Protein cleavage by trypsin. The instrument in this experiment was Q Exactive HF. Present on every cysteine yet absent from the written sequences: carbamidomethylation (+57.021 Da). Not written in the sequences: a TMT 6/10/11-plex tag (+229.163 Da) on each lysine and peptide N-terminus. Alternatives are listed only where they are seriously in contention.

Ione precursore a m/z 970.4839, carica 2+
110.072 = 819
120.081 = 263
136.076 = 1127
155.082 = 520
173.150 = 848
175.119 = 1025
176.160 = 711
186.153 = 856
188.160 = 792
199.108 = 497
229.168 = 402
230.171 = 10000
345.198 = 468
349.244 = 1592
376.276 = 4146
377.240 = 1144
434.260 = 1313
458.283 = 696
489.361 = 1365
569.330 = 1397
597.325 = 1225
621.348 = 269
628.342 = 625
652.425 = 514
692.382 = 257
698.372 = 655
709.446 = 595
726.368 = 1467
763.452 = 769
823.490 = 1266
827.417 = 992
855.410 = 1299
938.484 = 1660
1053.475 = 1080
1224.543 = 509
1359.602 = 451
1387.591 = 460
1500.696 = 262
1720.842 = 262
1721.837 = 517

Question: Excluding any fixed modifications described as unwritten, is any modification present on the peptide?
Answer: Affirmative: oxidation on M6.

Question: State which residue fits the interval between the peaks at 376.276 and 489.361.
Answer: The residue mass of leucine or isoleucine (L/I) is 113.084, which matches the gap of 113.085.

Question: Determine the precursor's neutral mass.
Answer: The value is 1938.953 Da, the product of (m/z − 1.00728) and 2.

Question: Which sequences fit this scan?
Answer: FGYEEM[Oxidation]DNGYLK
How sure: almost certain

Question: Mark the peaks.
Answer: 230.171 whole tag, 376.276 y1, 938.484 parent-CH4SO(2+), 349.244 a1, 726.368 b4, 569.330 a3, 489.361 y2, 434.260 b2, 855.410 b5, 823.490 y5, 597.325 b3, 377.240 b1, 136.076 Y immonium, 1053.475 b7-CH4SO, 827.417 a5, 698.372 a4, 709.446 y4, 652.425 y3, 1224.543 b9-CH4SO, 120.081 F immonium, 1500.696 b11-CH4SO